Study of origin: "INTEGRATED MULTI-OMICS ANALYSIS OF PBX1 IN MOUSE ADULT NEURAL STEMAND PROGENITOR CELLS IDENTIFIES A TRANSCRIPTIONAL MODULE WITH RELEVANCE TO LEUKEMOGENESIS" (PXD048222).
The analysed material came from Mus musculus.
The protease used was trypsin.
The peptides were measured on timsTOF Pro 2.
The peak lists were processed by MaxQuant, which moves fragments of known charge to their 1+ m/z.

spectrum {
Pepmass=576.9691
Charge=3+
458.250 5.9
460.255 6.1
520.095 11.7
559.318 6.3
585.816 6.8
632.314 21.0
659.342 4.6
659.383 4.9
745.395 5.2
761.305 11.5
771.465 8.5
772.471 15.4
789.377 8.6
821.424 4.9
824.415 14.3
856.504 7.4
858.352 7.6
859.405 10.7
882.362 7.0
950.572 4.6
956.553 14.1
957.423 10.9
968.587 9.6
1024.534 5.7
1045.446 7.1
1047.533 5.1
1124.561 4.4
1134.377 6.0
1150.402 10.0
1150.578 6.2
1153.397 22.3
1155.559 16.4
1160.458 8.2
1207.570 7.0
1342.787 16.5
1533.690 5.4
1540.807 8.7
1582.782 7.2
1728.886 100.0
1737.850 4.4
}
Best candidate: STDDRGEPVIHYLVK - 0.99
Modified residues: none | Calculated monoisotopic mass: 1727.8842 Da | Mass error: +0.7 ppm | Share of listed intensity explained: 42% | Bonds covered: 8 of 14 | From protein: Chromodomain-helicase-DNA-binding protein 7 (Chd7, A2AJK6) | Location: 883-897 | Taxon: Mus musculus
Fragment matches: y5 at 659.383, b7 at 761.305, y6 at 772.471, y14^2+ at 821.424, b8 at 858.352, b9 at 957.423, y8 at 968.587, b11 at 1207.570, y13 at 1540.807, b14 at 1582.782, precursor at 1728.886